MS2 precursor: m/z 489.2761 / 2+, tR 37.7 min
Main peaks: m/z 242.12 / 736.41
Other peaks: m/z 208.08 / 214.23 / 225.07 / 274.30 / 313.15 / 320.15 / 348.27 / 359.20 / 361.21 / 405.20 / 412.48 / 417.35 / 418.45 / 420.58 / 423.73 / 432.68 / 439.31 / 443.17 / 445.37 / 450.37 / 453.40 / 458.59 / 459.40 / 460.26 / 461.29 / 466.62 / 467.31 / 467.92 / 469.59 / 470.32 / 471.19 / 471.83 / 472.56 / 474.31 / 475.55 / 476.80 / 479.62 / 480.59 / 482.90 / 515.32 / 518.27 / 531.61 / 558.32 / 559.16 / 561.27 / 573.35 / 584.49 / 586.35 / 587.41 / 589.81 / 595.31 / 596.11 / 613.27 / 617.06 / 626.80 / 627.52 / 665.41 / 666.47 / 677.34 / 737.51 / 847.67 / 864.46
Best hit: IQAFLGGSGK
Conf.: 0.99
Alternative assignments: none found
Modifications: none
Bond coverage: 6 of 9
Neutral mass: 976.538 Da
Order not shown by the fragments: G7-K10
Interpreted peaks: 736.41 is y8, 242.12 is b2, 480.59 is p-H2O++, 665.41 is y7, 405.20 is y5, 313.15 is b3, 518.27 is y6, 432.68 is y9++, 225.07 is b2-NH3, 460.26 is b4, 737.51 is y8 isotope, 864.46 is y9, 573.35 is b5, 443.17 is b4-NH3, 461.29 is b4 isotope, 348.27 is y4, 666.47 is y7 isotope

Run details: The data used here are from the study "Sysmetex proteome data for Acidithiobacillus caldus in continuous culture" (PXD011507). This sample is of Acidithiobacillus caldus origin. Recorded for this sample: strain: DSM 8584; genome: GCF_000175575.2; setting: axenic continuous culture, 38 °C; medium: Mackintosh basal salt medium with 5 mM potassium tetrathionate, pH 2.0. Digestion of the proteins employed trypsin. Instrument: LTQ Orbitrap Elite, CID. Expect fragment mass errors of up to 0.5 m/z.